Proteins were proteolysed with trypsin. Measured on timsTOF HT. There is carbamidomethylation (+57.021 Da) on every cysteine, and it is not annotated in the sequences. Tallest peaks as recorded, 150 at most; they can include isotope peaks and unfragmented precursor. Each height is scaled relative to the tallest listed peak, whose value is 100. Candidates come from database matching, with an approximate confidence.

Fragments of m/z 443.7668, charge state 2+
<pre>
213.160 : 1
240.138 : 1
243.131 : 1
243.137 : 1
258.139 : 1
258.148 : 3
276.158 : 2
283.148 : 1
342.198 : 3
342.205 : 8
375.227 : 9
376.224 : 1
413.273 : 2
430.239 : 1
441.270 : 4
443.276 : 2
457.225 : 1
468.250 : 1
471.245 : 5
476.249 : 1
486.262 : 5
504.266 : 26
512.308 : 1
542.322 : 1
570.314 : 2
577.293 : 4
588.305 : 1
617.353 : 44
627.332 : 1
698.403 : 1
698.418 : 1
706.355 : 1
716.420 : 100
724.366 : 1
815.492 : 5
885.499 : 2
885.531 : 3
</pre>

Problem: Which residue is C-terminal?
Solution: Lysine, i.e. K.

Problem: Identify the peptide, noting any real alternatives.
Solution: AVVIEVEK (confidence 99%)

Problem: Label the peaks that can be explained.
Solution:
| m/z | ion |
|---|---|
| 716.420 | y6 |
| 617.353 | y5 |
| 504.266 | y4 |
| 375.227 | y3 |
| 342.205 | int. VIE |
| 486.262 | y4-H2O |
| 815.492 | y7 |
| 471.245 | int. IEVE |
| 441.270 | int. VVIE |
| 258.148 | y2-H2O |
| 276.158 | y2 |
| 698.418 | y6-H2O |
| 213.160 | int. VI |
| 243.137 | int. IE |
| 512.308 | b5 |

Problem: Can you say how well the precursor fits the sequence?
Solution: Referenced to the computed m/z of 443.7658, the error is +2.2 ppm.

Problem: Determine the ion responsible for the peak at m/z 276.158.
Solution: m/z 276.158 is identified as y2, representing the last 2 residues (EK), charge 1+.

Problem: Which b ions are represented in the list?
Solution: b5.